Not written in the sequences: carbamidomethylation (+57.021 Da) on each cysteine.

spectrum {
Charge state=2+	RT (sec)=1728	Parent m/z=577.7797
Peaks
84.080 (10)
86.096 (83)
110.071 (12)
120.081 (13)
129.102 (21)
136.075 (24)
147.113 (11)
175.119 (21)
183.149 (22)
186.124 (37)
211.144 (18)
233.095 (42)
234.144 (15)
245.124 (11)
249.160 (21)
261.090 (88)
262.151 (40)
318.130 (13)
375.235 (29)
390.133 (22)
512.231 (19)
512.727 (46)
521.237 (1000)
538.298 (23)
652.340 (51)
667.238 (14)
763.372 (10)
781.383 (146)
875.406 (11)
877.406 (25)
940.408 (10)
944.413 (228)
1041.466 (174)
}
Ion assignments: 86.096 is L/I immonium, 136.075 is Y immonium, 175.119 is y1+, 183.149 is a2+, 211.144 is b2+, 233.095 is internal PM[Dioxidation]-CO, 245.124 is y2-NH3+, 261.090 is internal PM[Dioxidation], 262.151 is y2+, 375.235 is y3+, 390.133 is internal PM[Dioxidation]E, 512.231 is y8-H2O++, 512.727 is y8-NH3++, 521.237 is y8++, 538.298 is y4+, 652.340 is y5+, 667.238 is internal PM[Dioxidation]ENY, 763.372 is y6-H2O+, 781.383 is y6+, 944.413 is y7+, 1041.466 is y8+
Candidates, best first:
#1 IPM[Dioxidation]ENYLSR	probable
Modifications: dioxidation on M3 | Monoisotopic mass: 1153.5438 Da | Error: +0.9 ppm | Explained intensity: 91% | Backbone bonds with an ion: 8 of 8 | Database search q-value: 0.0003 | Observed mass: 1153.545 Da | Stretches of unproven order: none

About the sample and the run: This sample is of Prevotella intermedia ATCC 25611 = DSM 20706 origin. Experimental condition: strain: ATCC 25611. Protease: trypsin. Which instrument? Orbitrap Fusion Lumos.